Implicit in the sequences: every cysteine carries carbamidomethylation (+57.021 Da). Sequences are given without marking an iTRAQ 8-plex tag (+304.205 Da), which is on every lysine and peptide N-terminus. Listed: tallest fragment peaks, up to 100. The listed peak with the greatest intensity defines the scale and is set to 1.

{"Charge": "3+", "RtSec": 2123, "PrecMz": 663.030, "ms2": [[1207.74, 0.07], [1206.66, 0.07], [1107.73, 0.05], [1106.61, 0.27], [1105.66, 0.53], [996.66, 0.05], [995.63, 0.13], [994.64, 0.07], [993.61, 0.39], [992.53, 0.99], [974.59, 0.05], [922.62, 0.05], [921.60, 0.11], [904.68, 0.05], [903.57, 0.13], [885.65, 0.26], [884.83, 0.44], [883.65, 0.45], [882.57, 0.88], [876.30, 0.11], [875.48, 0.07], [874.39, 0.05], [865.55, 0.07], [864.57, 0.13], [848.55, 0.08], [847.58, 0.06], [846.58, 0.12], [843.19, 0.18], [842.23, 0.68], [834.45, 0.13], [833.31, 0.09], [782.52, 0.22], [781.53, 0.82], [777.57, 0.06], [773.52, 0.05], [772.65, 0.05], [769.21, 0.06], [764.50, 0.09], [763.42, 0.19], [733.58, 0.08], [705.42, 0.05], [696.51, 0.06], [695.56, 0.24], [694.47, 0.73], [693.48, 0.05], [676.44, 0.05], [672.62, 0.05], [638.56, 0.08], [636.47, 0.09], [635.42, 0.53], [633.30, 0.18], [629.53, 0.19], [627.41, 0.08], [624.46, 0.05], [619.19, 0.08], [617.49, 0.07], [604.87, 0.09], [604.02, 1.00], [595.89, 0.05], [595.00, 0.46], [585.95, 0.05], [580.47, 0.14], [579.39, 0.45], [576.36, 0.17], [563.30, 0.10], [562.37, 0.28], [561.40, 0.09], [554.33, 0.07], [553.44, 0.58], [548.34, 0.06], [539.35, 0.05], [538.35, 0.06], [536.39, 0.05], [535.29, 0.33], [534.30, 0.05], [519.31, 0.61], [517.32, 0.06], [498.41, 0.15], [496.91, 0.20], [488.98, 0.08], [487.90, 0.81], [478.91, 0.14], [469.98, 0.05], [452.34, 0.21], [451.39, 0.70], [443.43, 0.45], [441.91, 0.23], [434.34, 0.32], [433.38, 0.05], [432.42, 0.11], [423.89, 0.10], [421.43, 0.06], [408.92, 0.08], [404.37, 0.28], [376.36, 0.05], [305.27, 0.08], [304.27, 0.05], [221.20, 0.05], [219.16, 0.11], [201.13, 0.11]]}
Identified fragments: y1 (451.39), y2 (579.39), y3 (694.47), y4 (781.53), y5 (882.57), y5^2 (441.91), y6 (995.63), y6^2 (498.41), y12^2 (777.57), b1 (434.34), b2 (535.29), b4 (733.58), b5 (834.45), b6 (921.60), b7 (992.53), b7^2 (496.91), b8 (1105.66), b8^2 (553.44), b9 (1206.66), b9^2 (604.02), y2-18 (561.40), y2-17 (562.37), y3-18 (676.44), y4-18 (763.42), y5-18 (864.57), b2-18 (517.32), b6-18 (903.57), b7-18 (974.59), b7-18^2 (487.90), b9-18^2 (595.00), y1 isotope (452.34), b2 isotope (536.39), y2-17 isotope (563.30), y2 isotope (580.47), y3 isotope (695.56), y4 isotope (782.52), y5 isotope (883.65), b6-18 isotope (904.68), b6 isotope (922.62), b7 isotope (993.61), y6 isotope (996.66), b8 isotope (1106.61), b9 isotope (1207.74)
Possible sequences:
1. ETPTTSAITSDQK [0.99]
Molecular formula: C70[13C]14H143N21[15N]2O31
Calculated mass: 1986.0731 Da
Matched intensity: 64%
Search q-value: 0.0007
Neutral mass: 1986.068 Da

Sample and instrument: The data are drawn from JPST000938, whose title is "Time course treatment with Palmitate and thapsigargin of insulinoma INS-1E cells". Species sampled: Rattus rattus. Experimental condition: material: INS-1E insulinoma cells; strain: INS-1E. Digestion protease: trypsin. The instrument in this experiment was LTQ Orbitrap Velos; ions were fragmented by CID. Fragment tolerance: 0.5 m/z.